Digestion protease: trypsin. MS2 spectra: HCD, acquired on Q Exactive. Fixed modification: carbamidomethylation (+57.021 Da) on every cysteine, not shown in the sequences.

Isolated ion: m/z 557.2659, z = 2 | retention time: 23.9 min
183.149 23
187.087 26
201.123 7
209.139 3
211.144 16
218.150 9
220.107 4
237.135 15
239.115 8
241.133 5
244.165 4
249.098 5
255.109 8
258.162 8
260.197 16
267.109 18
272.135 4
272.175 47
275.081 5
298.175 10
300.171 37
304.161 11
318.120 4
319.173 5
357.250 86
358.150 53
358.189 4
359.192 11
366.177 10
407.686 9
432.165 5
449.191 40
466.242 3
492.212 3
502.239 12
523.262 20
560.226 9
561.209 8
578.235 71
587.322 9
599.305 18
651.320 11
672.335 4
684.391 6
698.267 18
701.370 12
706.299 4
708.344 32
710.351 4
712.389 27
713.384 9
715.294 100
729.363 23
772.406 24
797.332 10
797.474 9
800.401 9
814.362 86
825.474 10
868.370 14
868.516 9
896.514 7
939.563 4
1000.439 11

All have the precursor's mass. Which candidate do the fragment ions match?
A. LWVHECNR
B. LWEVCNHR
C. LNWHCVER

A - LWVHECNR.

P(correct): 0.99
Marked peaks:
209.139,internal VH-CO
237.135,internal VH
239.115,internal HE-CO
249.098,internal HE-H2O
267.109,internal HE
272.135,y2-NH3+
272.175,a2+
275.081,internal CN
300.171,b2+
358.150,y5++
366.177,internal VHE
407.686,y6++
432.165,y3-NH3+
449.191,y3+
492.212,y7-NH3++
560.226,y4-H2O+
561.209,y4-NH3+
578.235,y4+
698.267,y5-NH3+
715.294,y5+
797.332,y6-NH3+
814.362,y6+
1000.439,y7+